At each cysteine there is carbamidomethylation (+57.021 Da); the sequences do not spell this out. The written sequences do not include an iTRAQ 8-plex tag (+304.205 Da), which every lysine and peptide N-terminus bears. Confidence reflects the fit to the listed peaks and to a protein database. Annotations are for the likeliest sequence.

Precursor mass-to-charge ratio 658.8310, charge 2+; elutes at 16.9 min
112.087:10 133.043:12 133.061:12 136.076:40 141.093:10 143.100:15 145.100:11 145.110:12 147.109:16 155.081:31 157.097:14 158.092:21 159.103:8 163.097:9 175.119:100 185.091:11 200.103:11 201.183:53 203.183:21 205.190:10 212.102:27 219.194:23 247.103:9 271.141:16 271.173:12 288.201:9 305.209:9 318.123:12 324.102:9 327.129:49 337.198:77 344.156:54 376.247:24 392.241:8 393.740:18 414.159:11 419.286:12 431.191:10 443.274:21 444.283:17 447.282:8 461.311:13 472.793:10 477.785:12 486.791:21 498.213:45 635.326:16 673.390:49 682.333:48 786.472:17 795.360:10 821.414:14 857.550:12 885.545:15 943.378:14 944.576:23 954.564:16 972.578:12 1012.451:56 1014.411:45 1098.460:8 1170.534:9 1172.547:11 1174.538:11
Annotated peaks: 112.087 = immonium R-NH3; 133.043 = immonium C(cam); 136.076 = immonium Y; 158.092 = y1-NH3; 175.119 = y1; 271.173 = y2-NH3; 288.201 = y2; 305.209 = whole tag; 392.241 = b1; 635.326 = b3; 682.333 = y5; 795.360 = b4
Suggested sequence: SQDCYALR (confidence 98%)
PTMs: only the fixed ones
Formula: C48[13C]7H89N16[15N]O18S
Explained intensity: 22%
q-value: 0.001
Protein: LexA repressor (lexA, B0JPQ9)
Protein positions: 110-117
Observed mass: 1315.647 Da
Order taken from the database: Q2-D3, Y5-A6

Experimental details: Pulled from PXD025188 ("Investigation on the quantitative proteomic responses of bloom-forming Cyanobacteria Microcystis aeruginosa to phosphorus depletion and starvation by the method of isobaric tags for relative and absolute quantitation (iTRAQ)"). The specimen is from Microcystis aeruginosa. Conditions of this sample: strain: FACHB-905; material: cells; medium: BG-11 with varied phosphorus; time: 7 days; mixed conditions: phosphorus 5.4 mg/L (2 replicates), 0.054 mg/L (3 replicates), 0 mg/L (3 replicates); fraction: SCX fraction 6. enzyme=trypsin. MS/MS on Q Exactive HF, fragmentation by HCD.